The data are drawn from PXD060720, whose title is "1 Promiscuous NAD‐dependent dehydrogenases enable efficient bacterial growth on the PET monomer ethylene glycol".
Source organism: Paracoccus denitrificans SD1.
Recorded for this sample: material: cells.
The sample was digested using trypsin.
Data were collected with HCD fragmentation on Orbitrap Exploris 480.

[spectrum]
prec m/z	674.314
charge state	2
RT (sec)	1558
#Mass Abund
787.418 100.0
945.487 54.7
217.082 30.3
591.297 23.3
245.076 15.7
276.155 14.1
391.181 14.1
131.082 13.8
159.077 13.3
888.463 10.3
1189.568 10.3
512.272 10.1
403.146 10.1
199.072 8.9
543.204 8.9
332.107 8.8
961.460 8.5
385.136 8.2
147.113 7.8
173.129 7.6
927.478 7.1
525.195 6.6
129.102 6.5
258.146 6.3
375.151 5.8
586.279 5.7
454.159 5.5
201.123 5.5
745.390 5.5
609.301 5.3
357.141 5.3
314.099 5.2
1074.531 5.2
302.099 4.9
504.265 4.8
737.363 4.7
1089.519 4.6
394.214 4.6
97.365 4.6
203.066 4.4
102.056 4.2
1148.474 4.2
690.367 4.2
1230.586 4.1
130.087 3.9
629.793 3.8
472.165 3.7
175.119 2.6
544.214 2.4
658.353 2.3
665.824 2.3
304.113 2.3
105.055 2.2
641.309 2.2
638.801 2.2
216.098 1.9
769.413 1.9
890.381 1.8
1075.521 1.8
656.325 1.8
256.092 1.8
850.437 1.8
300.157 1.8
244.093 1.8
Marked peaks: 147.113 y1 +K, 276.155 y2 +E, 391.181 y3 +D, 504.265 y4 +L, 591.297 y5 +S, 690.367 y6 +V, 787.418 y7 +P, 394.214 y7(2+), 888.463 y8 +T, 945.487 y9 +G, 1074.531 y10 +E, 1189.568 y11 +N[Deamidated], 638.801 y12(2+) +S, 159.077 b2 +AS, 403.146 b4 +N[Deamidated]E, 129.102 y1-18, 130.087 y1-17, 258.146 y2-18, 769.413 y7-18, 927.478 y9-18, 586.279 y11-18(2+), 629.793 y12-18(2+), 256.092 b3-18, 385.136 b4-18, 543.204 b6-18, 131.082 a2, 375.151 a4, 173.129 internal SL-28, 201.123 internal SL, 203.066 internal SN[Deamidated], 217.082 internal N[Deamidated]E-28, 245.076 internal N[Deamidated]E, 302.099 internal N[Deamidated]EG, 314.099 internal SN[Deamidated]E-18, 332.107 internal SN[Deamidated]E, 512.272 internal PVSLD, 641.309 internal PVSLDE, 102.056 immonium E
Candidate: ASN[Deamidated]EGTPVSLDEK
Confidence in the match: near certain, 99%
Lower-ranked matches: n/a
Intensity explained: 82%